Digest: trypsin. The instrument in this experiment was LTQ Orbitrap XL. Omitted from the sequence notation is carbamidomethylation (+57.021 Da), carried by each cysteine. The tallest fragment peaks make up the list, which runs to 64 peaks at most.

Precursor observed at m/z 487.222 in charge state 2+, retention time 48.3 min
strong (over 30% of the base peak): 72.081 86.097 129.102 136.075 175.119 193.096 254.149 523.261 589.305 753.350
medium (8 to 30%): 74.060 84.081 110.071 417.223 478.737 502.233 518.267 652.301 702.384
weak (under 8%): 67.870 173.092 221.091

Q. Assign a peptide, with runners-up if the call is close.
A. GYTENAYR (confidence 0.99)

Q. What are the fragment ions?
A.
- 175.119: y(1)
- 523.261: y(4)
- 652.301: y(5)
- 753.350: y(6)
- 221.091: b(2)
- 193.096: a(2)
- 74.060: T immonium
- 136.075: Y immonium

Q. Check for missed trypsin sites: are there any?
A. It has none.